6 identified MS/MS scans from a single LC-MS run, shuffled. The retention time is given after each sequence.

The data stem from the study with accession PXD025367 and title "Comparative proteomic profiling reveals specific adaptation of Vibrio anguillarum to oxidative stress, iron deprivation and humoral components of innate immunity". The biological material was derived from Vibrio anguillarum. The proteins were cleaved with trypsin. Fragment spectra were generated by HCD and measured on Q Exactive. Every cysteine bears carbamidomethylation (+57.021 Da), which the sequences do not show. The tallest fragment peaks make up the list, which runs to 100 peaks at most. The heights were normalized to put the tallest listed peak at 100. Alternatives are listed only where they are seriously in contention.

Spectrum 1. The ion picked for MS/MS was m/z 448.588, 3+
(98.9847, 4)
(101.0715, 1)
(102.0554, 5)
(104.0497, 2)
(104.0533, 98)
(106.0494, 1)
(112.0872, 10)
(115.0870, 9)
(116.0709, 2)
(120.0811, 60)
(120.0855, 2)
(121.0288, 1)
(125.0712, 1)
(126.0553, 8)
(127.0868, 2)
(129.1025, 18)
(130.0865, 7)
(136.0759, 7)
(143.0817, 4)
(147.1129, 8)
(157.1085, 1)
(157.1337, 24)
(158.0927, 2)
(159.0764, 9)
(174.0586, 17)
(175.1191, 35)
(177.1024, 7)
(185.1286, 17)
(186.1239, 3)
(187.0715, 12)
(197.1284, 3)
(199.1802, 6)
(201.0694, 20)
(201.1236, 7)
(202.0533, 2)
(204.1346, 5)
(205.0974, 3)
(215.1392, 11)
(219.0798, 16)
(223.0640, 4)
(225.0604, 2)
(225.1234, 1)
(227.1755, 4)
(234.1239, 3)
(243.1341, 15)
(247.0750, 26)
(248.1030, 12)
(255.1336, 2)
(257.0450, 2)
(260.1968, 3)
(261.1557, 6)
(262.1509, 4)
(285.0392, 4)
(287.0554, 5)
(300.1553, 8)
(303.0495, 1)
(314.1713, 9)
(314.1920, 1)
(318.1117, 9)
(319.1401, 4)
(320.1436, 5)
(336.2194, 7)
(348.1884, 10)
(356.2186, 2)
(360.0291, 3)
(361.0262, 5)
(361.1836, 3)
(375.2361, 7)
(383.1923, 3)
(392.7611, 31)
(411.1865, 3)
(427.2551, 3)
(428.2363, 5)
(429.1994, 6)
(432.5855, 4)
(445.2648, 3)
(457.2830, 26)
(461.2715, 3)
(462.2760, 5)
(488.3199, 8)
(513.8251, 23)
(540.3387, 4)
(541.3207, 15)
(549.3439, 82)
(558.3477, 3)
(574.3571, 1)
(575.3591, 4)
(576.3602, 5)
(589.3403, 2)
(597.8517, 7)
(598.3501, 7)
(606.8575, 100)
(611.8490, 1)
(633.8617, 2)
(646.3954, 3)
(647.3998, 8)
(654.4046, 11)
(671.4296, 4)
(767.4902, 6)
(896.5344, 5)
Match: MDALELLLNRR (99%)
Peak identities:
y1: 175.12
y3: 445.26
y4: 558.35
y5: 671.43
y5++: 336.22
y6++: 392.76
y7++: 457.28
y8++: 513.83
y9++: 549.34
y10++: 606.86
b2: 247.08
b3: 318.11
y1-H2O: 157.11
y1-NH3: 158.09
y2-NH3: 314.19
y3-H2O: 427.26
y3-NH3: 428.24
y4-NH3: 541.32
y5-NH3: 654.40
y6-NH3: 767.49
y7-NH3: 896.53
y9-H2O++: 540.34
y10-H2O++: 597.85
y10-NH3++: 598.35
a2: 219.08
internal AL-CO: 157.13
internal DA-CO: 159.08
internal AL: 185.13
internal DA: 187.07
internal LL-CO: 199.18
internal LE-CO: 215.14
internal LE-H2O: 225.12
internal LL: 227.18
internal LE: 243.13
internal DAL: 300.16
internal ALE: 314.17
internal LEL: 356.22
internal DALE: 429.20
E immonium: 102.06
M immonium: 104.05
R-NH3 immonium: 112.09
RT: 36.2 min

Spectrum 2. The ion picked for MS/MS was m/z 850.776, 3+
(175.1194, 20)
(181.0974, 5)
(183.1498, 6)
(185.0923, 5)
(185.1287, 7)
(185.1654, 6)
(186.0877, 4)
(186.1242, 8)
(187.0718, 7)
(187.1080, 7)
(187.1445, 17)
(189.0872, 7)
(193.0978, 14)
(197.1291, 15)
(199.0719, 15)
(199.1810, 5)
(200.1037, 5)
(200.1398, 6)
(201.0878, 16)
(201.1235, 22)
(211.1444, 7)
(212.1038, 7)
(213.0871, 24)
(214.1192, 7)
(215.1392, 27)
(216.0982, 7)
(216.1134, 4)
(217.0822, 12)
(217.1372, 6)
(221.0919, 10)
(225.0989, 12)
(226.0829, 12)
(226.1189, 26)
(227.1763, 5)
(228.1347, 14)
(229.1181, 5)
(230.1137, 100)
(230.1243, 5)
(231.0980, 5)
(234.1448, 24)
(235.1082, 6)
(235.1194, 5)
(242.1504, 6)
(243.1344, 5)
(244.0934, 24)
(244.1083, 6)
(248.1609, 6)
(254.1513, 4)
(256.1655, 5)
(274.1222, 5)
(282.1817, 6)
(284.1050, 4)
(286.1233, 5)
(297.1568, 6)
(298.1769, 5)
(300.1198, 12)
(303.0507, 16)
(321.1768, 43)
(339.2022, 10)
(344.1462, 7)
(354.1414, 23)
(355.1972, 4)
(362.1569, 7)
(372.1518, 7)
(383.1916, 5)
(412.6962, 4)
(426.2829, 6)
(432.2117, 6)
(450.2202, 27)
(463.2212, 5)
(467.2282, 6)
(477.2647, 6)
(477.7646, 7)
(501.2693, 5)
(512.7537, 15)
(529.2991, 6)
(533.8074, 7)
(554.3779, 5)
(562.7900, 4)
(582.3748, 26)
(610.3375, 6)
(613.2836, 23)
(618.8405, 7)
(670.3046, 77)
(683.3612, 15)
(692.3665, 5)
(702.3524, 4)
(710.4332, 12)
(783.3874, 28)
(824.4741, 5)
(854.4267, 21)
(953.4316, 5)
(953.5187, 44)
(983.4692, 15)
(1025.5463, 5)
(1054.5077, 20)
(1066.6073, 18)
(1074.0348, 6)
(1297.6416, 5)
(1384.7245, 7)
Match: RGVLGVQGGEITSELAEALGYESSK (99%)
Peak identities:
y2: 234.14
y3: 321.18
y4: 450.22
y5: 613.28
y6: 670.30
y7: 783.39
y8: 854.43
y9: 983.47
y10: 1054.51
b4: 426.28
b6: 582.37
b7: 710.43
b9: 824.47
b10: 953.52
b10++: 477.26
b11: 1066.61
b11++: 533.81
b14++: 692.37
y4-H2O: 432.21
y7-H2O++: 383.19
b13-H2O++: 618.84
b14-H2O++: 683.36
a6: 554.38
internal GGE-H2O: 226.08
internal ALG: 242.15
internal GGE: 244.09
internal QGGE: 372.15
internal LGYE: 463.22
b10++ isotope: 477.76
RT: 45.0 min

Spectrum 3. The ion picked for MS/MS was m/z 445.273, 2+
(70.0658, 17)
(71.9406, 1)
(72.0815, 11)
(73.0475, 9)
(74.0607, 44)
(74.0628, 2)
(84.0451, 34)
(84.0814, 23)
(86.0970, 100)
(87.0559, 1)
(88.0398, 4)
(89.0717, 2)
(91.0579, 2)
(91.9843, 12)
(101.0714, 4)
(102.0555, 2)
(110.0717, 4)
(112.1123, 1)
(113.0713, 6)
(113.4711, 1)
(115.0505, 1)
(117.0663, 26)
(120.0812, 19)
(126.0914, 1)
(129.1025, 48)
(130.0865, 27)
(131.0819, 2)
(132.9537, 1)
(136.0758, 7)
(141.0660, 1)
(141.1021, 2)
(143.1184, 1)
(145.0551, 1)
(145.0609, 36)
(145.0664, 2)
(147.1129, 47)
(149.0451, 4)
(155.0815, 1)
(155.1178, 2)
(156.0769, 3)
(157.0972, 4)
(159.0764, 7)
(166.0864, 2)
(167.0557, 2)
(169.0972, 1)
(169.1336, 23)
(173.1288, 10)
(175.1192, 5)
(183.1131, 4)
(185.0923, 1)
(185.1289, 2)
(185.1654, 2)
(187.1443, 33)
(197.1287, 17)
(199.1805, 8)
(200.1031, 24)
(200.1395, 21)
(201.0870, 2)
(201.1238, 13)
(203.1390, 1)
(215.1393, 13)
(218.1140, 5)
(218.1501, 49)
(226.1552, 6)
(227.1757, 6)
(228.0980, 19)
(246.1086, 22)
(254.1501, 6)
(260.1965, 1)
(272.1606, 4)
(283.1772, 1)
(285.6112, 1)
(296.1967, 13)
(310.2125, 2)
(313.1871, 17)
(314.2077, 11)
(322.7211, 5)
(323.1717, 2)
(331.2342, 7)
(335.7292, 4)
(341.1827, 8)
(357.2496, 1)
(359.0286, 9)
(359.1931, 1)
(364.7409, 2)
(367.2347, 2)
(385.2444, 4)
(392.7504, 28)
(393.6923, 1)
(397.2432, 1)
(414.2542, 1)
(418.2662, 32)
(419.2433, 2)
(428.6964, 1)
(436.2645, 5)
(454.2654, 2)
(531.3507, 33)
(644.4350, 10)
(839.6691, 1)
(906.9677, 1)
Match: SGTLLSIAK (99%)
Peak identities:
y1: 147.11
y2: 218.15
y3: 331.23
y4: 418.27
y5: 531.35
y6: 644.44
y6++: 322.72
b2: 145.06
b3: 246.11
b4: 359.19
y1-H2O: 129.10
y1-NH3: 130.09
y2-H2O: 200.14
y2-NH3: 201.12
y3-NH3: 314.21
y8-H2O++: 392.75
b3-H2O: 228.10
b4-H2O: 341.18
b5-H2O: 454.27
a2: 117.07
a3: 218.11
precursor-H2O++: 436.26
internal GT-CO: 131.08
internal GT-H2O: 141.07
internal GT: 159.08
internal IA: 185.13
internal TL-CO: 187.14
internal TL-H2O: 197.13
internal LL-CO: 199.18
internal TL: 215.14
internal LL: 227.18
internal GTL-H2O: 254.15
internal GTL: 272.16
internal GTLL: 385.24
T immonium: 74.06
K-NH3 immonium: 84.08
L/I immonium: 86.10
RT: 19.8 min

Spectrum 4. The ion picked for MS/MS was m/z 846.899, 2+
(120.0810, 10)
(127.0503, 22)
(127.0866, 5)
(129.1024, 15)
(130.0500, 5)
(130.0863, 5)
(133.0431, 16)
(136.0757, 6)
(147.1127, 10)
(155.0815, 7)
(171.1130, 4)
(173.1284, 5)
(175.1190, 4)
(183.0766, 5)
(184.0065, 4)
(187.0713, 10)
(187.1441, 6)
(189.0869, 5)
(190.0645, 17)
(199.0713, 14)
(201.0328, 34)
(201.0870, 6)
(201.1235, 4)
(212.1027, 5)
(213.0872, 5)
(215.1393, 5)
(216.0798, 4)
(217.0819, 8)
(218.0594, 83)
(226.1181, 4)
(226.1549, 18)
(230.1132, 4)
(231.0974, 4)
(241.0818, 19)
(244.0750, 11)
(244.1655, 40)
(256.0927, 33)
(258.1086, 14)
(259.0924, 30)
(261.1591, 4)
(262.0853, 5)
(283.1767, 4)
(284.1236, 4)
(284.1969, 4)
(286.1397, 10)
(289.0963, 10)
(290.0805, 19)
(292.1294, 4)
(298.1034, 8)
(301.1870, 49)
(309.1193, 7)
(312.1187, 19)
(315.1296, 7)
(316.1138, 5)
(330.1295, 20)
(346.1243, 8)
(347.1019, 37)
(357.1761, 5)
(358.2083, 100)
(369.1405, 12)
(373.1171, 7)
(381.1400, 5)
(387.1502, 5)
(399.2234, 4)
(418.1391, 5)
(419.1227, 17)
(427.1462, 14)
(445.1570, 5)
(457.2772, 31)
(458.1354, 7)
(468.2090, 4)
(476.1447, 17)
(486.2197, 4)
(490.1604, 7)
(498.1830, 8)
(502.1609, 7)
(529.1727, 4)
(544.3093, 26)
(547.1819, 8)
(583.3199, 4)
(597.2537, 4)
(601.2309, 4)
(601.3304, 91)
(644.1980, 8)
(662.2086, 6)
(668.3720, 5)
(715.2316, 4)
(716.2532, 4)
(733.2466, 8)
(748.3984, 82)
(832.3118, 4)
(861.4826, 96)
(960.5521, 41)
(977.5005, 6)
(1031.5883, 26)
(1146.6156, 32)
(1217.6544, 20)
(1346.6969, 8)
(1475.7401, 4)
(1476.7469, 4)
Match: GCEEADAVLFGSVGGPK (99%)
Peak identities:
y1: 147.11
y2: 244.17
y3: 301.19
y4: 358.21
y5: 457.28
y6: 544.31
y7: 601.33
y8: 748.40
y9: 861.48
y10: 960.55
y11: 1031.59
y12: 1146.62
y13: 1217.65
y14: 1346.70
y15: 1475.74
b2: 218.06
b3: 347.10
b4: 476.14
b5: 547.18
b6: 662.21
b7: 733.25
b8: 832.31
y1-H2O: 129.10
y1-NH3: 130.09
y2-H2O: 226.15
y3-H2O: 283.18
y7-H2O: 583.32
b4-H2O: 458.14
b5-H2O: 529.17
b6-H2O: 644.20
b7-H2O: 715.23
a2: 190.06
internal GP-CO: 127.09
internal GP: 155.08
internal AV: 171.11
internal EA-H2O: 183.08
internal AD: 187.07
internal EA: 201.09
internal GGP: 212.10
internal EE-CO: 231.10
internal EE-H2O: 241.08
internal ADA: 258.11
internal EE: 259.09
internal LF: 261.16
internal CE-CO: 262.09
internal AVL: 284.20
internal DAV: 286.14
internal CE: 290.08
internal FGS: 292.13
internal EAD-H2O: 298.10
internal EEA-H2O: 312.12
internal EAD: 316.11
internal EEA: 330.13
internal ADAV: 357.18
internal EADA: 387.15
internal DAVL: 399.22
internal CEE: 419.12
internal EEAD: 445.16
internal CEEA: 490.16
F immonium: 120.08
C(cam) immonium: 133.04
y15 isotope: 1476.75
RT: 30.6 min

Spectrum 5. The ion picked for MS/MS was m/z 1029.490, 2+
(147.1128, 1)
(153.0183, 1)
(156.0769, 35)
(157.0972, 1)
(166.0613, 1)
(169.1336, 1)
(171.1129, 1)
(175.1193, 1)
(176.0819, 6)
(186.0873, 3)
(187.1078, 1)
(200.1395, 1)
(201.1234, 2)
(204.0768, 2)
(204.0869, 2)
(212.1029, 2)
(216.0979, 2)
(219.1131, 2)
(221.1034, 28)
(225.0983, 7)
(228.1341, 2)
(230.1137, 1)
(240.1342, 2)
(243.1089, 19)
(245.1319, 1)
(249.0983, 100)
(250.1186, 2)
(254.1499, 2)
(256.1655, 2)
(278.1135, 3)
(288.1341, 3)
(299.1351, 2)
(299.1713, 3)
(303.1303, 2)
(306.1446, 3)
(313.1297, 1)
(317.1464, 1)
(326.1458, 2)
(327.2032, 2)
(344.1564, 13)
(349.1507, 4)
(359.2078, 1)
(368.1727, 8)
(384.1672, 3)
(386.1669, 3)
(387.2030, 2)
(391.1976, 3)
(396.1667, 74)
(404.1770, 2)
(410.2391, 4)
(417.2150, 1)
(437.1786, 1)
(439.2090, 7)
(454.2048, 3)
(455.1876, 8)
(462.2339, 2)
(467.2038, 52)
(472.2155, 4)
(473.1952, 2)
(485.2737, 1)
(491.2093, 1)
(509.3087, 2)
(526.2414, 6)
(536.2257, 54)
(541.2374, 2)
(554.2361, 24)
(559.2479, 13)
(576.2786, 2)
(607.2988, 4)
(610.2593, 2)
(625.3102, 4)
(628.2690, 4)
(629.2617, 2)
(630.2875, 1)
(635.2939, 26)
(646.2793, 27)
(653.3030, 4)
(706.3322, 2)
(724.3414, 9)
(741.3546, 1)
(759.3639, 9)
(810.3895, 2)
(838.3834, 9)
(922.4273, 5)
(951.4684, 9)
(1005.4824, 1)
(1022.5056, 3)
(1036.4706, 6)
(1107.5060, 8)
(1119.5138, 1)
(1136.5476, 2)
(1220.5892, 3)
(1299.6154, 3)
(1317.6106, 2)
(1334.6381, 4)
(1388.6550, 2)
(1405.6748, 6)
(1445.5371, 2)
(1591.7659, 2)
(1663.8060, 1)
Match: [Gln->pyro-Glu]-QHFASVANLANYISSQTSH (99%)
Peak identities:
y1: 156.08
y2: 243.11
y3: 344.16
y4: 472.22
y5: 559.25
y6: 646.28
y7: 759.36
y8: 922.43
y9: 1036.47
y10: 1107.51
y11: 1220.59
y12: 1334.64
y13: 1405.67
y15: 1591.77
b2: 249.10
b3: 396.17
b4: 467.20
b5: 554.24
b6: 653.30
b7: 724.34
b8: 838.38
b9: 951.47
b10: 1022.51
b11: 1136.55
b12: 1299.62
y2-H2O: 225.10
y3-H2O: 326.15
y4-H2O: 454.20
y4-NH3: 455.19
y5-H2O: 541.24
y6-H2O: 628.27
y7-H2O: 741.35
y12-NH3: 1317.61
y13-NH3: 1388.66
b5-H2O: 536.23
b6-H2O: 635.29
b7-H2O: 706.33
b10-NH3: 1005.48
b11-NH3: 1119.51
a2: 221.10
a3: 368.17
a4: 439.21
a5: 526.24
a6: 625.31
a8: 810.39
internal VA: 171.11
internal AN: 186.09
internal SV: 187.11
internal NL-CO: 200.14
internal IS: 201.12
internal QT-H2O: 212.10
internal SQ: 216.10
internal FA: 219.11
internal NL: 228.13
internal QT: 230.11
internal NY-CO: 250.12
internal NY: 278.11
internal FAS-H2O: 288.13
internal SQT-H2O: 299.14
internal ANL: 299.17
internal SSQ: 303.13
internal FAS: 306.14
internal SQT: 317.15
internal ANY: 349.15
internal NYI: 391.20
internal SSQT: 404.18
internal LANY: 462.23
RT: 45.5 min

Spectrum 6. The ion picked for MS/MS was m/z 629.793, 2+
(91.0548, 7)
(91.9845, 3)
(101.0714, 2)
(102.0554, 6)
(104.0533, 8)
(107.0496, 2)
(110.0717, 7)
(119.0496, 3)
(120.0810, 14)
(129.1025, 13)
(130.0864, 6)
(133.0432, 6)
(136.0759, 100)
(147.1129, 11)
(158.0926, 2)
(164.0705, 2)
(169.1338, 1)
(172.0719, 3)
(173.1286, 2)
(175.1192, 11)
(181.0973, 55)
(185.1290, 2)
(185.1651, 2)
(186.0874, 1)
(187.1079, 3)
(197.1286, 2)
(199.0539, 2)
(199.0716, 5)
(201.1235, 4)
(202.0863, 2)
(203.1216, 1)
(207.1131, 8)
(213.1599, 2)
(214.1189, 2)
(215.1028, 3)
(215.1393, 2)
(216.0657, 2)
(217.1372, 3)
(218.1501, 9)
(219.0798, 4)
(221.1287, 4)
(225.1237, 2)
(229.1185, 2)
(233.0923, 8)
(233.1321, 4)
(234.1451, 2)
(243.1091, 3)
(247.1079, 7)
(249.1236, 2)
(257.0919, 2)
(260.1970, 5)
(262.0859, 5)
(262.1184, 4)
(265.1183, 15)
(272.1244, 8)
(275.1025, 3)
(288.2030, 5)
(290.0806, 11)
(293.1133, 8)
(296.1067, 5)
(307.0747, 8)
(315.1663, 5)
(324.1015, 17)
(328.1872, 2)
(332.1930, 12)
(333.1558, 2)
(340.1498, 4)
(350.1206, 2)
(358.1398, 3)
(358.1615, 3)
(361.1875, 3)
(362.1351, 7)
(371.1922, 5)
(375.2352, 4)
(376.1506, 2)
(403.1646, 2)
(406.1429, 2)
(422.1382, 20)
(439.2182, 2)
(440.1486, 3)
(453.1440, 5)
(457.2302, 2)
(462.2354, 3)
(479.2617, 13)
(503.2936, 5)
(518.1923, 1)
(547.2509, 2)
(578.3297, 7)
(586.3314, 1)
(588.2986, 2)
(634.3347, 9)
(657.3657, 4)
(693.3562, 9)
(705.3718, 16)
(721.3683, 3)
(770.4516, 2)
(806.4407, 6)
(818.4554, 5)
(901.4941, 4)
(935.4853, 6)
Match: YCEIDVFNAK (99%)
Peak identities:
y1: 147.11
y2: 218.15
y3: 332.19
y4: 479.26
y5: 578.33
y6: 693.36
y7: 806.44
y8: 935.49
b2: 324.10
b3: 453.14
y1-H2O: 129.10
y1-NH3: 130.09
y2-NH3: 201.12
y3-NH3: 315.17
y4-NH3: 462.24
a2: 296.11
internal IDV: 328.19
internal FNA: 333.16
internal EID-H2O: 340.15
internal EID: 358.16
internal VFN: 361.19
internal CEI: 403.16
internal EIDV: 457.23
internal CEID: 518.19
E immonium: 102.06
F immonium: 120.08
C(cam) immonium: 133.04
Y immonium: 136.08
RT: 24.6 min